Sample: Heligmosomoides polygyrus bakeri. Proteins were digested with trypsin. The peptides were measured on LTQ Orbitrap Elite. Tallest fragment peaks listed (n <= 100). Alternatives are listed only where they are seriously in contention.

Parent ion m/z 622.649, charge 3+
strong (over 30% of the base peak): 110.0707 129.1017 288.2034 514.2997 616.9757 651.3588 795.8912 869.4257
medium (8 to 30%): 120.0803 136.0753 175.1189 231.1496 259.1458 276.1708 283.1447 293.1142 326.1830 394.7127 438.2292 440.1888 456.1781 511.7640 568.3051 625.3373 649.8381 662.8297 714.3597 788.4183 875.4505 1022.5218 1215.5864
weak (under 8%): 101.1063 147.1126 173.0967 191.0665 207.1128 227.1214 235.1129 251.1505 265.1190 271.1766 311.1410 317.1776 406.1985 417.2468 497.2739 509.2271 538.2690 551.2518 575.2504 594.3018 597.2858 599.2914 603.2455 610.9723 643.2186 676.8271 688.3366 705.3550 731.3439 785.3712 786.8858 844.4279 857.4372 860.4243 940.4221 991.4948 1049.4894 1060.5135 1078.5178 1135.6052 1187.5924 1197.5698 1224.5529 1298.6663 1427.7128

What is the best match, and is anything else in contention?
KFYEYLFSHHPELR (0.99)

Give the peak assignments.
101.1063 a1, 110.0707 imm. H, 120.0803 imm. F, 136.0753 imm. Y, 175.1189 y1, 259.1458 b2-NH3, 265.1190 YE-CO internal, 271.1766 y2-NH3, 276.1708 b2, 283.1447 FY-CO internal, 288.2034 y2, 293.1142 YE internal, 311.1410 FY internal, 317.1776 y5-H2O²⁺, 326.1830 y5²⁺, 394.7127 y6²⁺, 406.1985 EYL internal, 417.2468 y3, 438.2292 y7²⁺, 456.1781 YEY internal, 497.2739 y4-NH3, 509.2271 FSHH internal, 511.7640 y8²⁺, 514.2997 y4, 551.2518 b4-NH3, 568.3051 y9²⁺, 599.2914 b9-H2O²⁺, 603.2455 FYEY internal, 616.9757 p-NH3³⁺, 649.8381 y10²⁺, 651.3588 y5, 676.8271 b10²⁺, 705.3550 y11-H2O²⁺, 714.3597 y11²⁺, 731.3439 b5, 786.8858 y12-H2O²⁺, 788.4183 y6, 795.8912 y12²⁺, 844.4279 b6, 857.4372 y7-H2O, 860.4243 y13-H2O²⁺, 869.4257 y13²⁺, 875.4505 y7, 991.4948 b7, 1022.5218 y8, 1060.5135 b8-H2O, 1078.5178 b8, 1135.6052 y9, 1187.5924 a9, 1197.5698 b9-H2O, 1215.5864 b9, 1298.6663 y10, 1427.7128 y11

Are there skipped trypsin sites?
missed=1; after K1.